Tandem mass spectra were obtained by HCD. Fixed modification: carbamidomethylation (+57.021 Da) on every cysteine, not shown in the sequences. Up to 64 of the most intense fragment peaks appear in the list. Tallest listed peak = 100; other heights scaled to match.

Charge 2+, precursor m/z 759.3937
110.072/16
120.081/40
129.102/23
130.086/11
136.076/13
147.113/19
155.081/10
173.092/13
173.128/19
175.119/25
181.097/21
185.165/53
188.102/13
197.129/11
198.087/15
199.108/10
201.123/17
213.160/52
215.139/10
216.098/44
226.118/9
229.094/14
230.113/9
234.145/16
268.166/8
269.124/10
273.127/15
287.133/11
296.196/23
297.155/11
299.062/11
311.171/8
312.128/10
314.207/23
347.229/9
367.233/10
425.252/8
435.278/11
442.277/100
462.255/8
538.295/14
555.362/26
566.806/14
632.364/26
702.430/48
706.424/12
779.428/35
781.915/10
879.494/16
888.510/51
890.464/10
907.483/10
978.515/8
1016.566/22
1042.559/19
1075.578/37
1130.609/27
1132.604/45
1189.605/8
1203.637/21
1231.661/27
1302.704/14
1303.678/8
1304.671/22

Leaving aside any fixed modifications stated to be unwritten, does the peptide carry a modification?
None.

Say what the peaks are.
175.119 is y1+ +R, 442.277 is y4+ +PAV, 555.362 is y5+ +I, 702.430 is y6+ +F, 888.510 is y7+ +W, 1016.566 is y8+ +Q, 1130.609 is y9+ +N, 1231.661 is y10+ +T, 1302.704 is y11+ +A, 216.098 is b2+ +NT, 287.133 is b3+ +A, 425.252 is y4-NH3+, 198.087 is b2-H2O+, 269.124 is b3-H2O+, 188.102 is a2+, 268.166 is internal-PAV, 120.081 is Imm-F

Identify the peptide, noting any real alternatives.
1. NTATNQWFIPAVR (95%)

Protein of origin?
Host cell factor 1 (HCFC1, P51610), residues 63 to 75; number of other genes with the same peptide: 1.